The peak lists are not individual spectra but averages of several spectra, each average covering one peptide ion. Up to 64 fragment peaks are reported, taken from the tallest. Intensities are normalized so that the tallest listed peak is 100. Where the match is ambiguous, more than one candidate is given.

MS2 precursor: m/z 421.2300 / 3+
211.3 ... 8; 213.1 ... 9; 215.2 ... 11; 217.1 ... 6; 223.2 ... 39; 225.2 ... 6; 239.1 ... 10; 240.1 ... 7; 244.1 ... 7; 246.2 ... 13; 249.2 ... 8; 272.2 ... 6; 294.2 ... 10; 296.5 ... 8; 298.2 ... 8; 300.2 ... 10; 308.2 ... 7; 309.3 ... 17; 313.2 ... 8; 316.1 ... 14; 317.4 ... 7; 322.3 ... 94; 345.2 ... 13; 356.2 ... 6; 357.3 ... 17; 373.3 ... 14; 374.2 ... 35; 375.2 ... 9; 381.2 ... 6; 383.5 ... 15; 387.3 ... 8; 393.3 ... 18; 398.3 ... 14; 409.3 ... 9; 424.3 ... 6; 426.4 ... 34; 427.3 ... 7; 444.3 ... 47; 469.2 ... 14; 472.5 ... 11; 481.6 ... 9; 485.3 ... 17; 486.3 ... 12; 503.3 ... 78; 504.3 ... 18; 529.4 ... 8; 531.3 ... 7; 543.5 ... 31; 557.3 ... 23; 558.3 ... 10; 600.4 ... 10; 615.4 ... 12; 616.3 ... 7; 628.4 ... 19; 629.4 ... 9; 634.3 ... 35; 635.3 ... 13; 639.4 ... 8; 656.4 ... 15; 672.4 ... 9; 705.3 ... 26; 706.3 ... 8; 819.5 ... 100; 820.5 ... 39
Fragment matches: [(246.2, "y2 +AR"), (374.2, "y3 +Q"), (503.3, "y4 +E"), (634.3, "y5 +M"), (705.3, "y6 +A"), (313.2, "b3 +KLA"), (426.4, "b4 +L"), (557.3, "b5 +M"), (628.4, "b6 +A"), (356.2, "y3-H2O"), (357.3, "y3-NH3"), (485.3, "y4-H2O"), (225.2, "b2-NH3"), (409.3, "b4-NH3"), (375.2, "y3 M+1"), (427.3, "b4 M+1"), (504.3, "y4 M+1"), (558.3, "b5 M+1"), (629.4, "b6 M+1"), (635.3, "y5 M+1"), (706.3, "y6 M+1")]
Top hit: KLALMAMEQAR, almost certain, 99%
Bond coverage: 7 of 10
From protein: Uncharacterized N-acetyltransferase YjgM (yjgM, P39337)
Residues: 107-117
Residues the ladder does not order: K1-A3, A10-R11

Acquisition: The sample was taken from Escherichia coli. Fragmented using HCD. MS2 resolution: low (0.5 m/z tolerance).